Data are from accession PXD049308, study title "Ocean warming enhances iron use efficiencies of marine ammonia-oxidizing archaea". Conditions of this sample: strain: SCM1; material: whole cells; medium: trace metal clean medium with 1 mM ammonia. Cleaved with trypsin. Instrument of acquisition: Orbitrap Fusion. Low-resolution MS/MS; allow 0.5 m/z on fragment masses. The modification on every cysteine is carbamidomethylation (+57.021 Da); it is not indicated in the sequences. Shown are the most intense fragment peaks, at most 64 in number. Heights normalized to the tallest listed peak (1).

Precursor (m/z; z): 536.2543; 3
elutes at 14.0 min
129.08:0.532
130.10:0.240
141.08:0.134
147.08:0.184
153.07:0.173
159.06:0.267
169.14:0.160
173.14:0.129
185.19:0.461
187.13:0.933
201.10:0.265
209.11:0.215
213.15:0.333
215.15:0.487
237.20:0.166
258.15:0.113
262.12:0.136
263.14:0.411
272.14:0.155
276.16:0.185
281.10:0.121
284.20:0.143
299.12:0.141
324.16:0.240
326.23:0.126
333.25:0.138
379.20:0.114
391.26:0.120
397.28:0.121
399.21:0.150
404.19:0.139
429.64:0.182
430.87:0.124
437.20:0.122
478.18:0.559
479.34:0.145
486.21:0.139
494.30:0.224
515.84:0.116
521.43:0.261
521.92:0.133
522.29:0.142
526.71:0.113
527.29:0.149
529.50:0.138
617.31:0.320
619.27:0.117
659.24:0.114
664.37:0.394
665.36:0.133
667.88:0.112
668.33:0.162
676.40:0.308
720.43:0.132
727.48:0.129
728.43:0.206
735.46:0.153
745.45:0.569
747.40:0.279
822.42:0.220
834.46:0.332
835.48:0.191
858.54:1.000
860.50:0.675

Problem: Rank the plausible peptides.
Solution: EKNQDGLSAWSESR (99%)

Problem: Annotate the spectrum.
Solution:
159.06	immonium W
258.15	b2
262.12	y2
391.26	y3
478.18	y4
479.34	y4 isotope
664.37	y5
665.36	y5 isotope
735.46	y6
822.42	y7

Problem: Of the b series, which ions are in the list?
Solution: b2.